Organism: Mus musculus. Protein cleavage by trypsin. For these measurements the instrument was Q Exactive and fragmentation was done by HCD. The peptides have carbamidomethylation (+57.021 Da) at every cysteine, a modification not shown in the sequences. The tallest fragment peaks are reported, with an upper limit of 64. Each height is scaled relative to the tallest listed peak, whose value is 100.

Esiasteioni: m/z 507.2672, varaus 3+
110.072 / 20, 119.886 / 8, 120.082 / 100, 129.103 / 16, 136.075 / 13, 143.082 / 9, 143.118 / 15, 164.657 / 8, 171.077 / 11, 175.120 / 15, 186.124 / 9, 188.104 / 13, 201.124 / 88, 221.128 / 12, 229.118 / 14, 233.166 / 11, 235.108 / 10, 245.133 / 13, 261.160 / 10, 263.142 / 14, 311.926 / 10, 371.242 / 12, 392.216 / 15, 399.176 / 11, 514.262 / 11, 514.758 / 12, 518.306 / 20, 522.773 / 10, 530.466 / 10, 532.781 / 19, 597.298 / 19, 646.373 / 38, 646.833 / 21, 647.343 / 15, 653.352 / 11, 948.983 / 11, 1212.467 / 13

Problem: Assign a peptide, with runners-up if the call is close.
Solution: NTFLFNHQFPVR (prob. 0.99)

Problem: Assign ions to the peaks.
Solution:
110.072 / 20 [H immonium], 119.886 / 8 [?], 120.082 / 100 [F immonium], 129.103 / 16 [?], 136.075 / 13 [?], 143.082 / 9 [?], 143.118 / 15 [?], 164.657 / 8 [?], 171.077 / 11 [?], 175.120 / 15 [y1], 186.124 / 9 [y3++], 188.104 / 13 [a2], 201.124 / 88 [?], 221.128 / 12 [?], 229.118 / 14 [?], 233.166 / 11 [?], 235.108 / 10 [?], 245.133 / 13 [?], 261.160 / 10 [?], 263.142 / 14 [?], 311.926 / 10 [?], 371.242 / 12 [y3], 392.216 / 15 [y6++], 399.176 / 11 [internal FNH], 514.262 / 11 [y8-NH3++], 514.758 / 12 [?], 518.306 / 20 [y4], 522.773 / 10 [y8++], 530.466 / 10 [?], 532.781 / 19 [?], 597.298 / 19 [?], 646.373 / 38 [y5], 646.833 / 21 [?], 647.343 / 15 [?], 653.352 / 11 [?], 948.983 / 11 [?], 1212.467 / 13 [?]

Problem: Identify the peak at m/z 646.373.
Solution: At m/z 646.373: y5, corresponding to the last 5 residues (QFPVR), charge 1+.

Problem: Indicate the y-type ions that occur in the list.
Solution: y1, y3, y4, y5, y6 and y8.

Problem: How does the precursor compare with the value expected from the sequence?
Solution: The m/z should be 507.2650 in theory, so the error is +4.3 ppm.